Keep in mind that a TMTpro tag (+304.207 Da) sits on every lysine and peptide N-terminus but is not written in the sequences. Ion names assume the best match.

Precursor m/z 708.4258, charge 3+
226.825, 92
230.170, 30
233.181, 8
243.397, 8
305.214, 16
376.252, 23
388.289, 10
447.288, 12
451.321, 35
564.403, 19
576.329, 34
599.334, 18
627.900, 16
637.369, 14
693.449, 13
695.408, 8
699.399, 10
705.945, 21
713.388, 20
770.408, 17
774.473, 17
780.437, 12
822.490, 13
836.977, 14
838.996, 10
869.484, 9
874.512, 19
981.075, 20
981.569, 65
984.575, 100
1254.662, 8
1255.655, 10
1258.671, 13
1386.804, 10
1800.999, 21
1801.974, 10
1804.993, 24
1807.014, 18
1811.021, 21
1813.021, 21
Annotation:
- 305.214: intact tag
- 376.252: b1
- 447.288: b2
- 451.321: y1
- 564.403: y2
- 576.329: b3
- 627.900: y5(2+)
- 693.449: y3
- 705.945: y7(2+)
- 713.388: b4
- 770.408: b5
- 774.473: y8(2+)
- 780.437: b9(2+)
- 822.490: y4
- 836.977: b10(2+)
- 838.996: y9(2+)
- 869.484: b6
- 874.512: y10(2+)
Call: AAEHGVKEEIK
Probability: 99%
Molecular formula: C76[13C]21H162N18[15N]6O27
Theoretical neutral mass: 2122.2568 Da
Precursor mass error: -0.6 ppm
Explained intensity: 37%
Protein: succinate dehydrogenase (sdhA, Q6MRQ0)
Species: Bdellovibrio bacteriovorus
Measured neutral mass: 2122.256 Da
Order taken from the database: none

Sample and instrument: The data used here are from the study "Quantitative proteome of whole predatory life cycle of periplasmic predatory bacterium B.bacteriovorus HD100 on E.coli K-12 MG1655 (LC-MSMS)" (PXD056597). The biological source of the sample is Bdellovibrio bacteriovorus HD100. Sample conditions: strain: HD100 and K-12 MG1655; material: cell pellet; genotype: wild type; medium: Ca/HEPES buffer. enzyme=trypsin. Note that the instrument was Orbitrap Fusion Lumos.